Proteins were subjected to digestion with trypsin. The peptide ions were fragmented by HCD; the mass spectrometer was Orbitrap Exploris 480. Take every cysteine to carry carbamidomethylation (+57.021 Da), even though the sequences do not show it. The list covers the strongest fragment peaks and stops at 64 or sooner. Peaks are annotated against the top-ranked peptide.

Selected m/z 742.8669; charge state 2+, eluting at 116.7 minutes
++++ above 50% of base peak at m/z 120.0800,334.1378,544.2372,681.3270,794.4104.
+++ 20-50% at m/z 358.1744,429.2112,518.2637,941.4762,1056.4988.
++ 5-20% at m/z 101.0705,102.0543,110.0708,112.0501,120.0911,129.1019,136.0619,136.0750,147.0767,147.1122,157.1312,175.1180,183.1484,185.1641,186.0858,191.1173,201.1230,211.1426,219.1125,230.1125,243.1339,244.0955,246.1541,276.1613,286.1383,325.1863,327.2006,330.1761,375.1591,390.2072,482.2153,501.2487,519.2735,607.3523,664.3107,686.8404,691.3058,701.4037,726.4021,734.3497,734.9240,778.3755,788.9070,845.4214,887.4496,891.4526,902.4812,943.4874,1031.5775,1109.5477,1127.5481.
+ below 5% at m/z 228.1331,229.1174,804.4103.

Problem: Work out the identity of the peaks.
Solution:
m/z 101.0705: imm. Q
m/z 120.0800: imm. F
m/z 136.0750: imm. Y
m/z 175.1180: y1
m/z 191.1173: FA-CO internal
m/z 219.1125: FA internal
m/z 276.1613: y2
m/z 330.1761: a3
m/z 334.1378: FAD internal
m/z 358.1744: b3
m/z 390.2072: y3
m/z 429.2112: b4
m/z 518.2637: y4
m/z 544.2372: b5
m/z 681.3270: y5
m/z 691.3058: b6
m/z 734.3497: parent-NH3++
m/z 794.4104: y6
m/z 941.4762: y7
m/z 1056.4988: y8
m/z 1127.5481: y9

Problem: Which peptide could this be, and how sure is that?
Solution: (pyro)-QVFADFLYQNTR - fairly confident

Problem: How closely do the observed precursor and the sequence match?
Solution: The expected m/z is 742.8621, making the error +6.5 ppm.